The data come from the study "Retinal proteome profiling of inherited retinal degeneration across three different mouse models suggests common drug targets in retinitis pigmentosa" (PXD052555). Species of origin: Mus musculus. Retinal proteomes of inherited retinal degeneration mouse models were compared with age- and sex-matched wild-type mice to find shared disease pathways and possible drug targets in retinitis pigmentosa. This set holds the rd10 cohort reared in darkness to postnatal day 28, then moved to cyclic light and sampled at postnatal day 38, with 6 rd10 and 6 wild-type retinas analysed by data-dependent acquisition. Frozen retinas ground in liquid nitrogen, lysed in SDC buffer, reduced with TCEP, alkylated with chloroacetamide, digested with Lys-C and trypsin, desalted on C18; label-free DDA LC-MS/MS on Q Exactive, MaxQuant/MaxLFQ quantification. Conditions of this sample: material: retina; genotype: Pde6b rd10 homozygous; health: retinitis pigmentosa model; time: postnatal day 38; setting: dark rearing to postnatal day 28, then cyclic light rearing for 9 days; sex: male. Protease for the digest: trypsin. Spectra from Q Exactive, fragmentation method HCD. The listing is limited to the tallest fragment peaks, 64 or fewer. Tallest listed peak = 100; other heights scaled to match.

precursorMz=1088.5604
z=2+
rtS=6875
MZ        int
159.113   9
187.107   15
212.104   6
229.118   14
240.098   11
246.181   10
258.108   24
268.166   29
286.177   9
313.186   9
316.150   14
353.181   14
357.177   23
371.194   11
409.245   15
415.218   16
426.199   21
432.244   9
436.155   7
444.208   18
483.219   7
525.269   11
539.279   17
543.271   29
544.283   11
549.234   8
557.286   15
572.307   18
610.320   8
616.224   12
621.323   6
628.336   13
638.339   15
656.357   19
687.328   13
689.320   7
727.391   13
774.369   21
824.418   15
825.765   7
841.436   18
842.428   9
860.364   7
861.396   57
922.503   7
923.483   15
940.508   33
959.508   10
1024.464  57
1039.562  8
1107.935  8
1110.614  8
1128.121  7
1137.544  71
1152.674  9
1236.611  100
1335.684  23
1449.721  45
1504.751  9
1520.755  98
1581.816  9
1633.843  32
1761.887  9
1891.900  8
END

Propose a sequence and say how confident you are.
VSVEQIANVVLYSSDYYVK (prob. 99%)

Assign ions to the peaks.
y10 at 1236.611 | y13 at 1520.755 | y9 at 1137.544 | y7 at 861.396 | y8 at 1024.464 | y12 at 1449.721 | b9 at 940.508 | y14 at 1633.843 | b3-H2O at 268.166 | b5 at 543.271 | internal EQ at 258.108 | y11 at 1335.684 | internal VEQ at 357.177 | y6 at 774.369 | internal YYV at 426.199 | b6 at 656.357 | internal SVEQ at 444.208 | b8 at 841.436 | y4 at 572.307 | b4 at 415.218 | y3 at 409.245 | b2 at 187.107 | b8-NH3 at 824.418 | b9-NH3 at 923.483 | b6-H2O at 638.339 | internal VE at 229.118 | internal EQI-H2O at 353.181 | internal SVE at 316.150 | y5 at 687.328 | b7 at 727.391 | internal EQ-H2O at 240.098 | b5-H2O at 525.269 | internal EQI at 371.194 | y2 at 246.181 | b3 at 286.177 | y15 at 1761.887 | internal QIA at 313.186 | a2 at 159.113 | b11 at 1152.674 | b10 at 1039.562 | b9-H2O at 922.503

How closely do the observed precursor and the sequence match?
The deviation from the calculated m/z of 1088.5623 is -1.7 ppm.

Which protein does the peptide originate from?
S-arrestin (Sag, P20443), residues 240 to 258.

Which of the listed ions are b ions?
b2, b3, b4, b5, b6, b7, b8, b9, b10 and b11.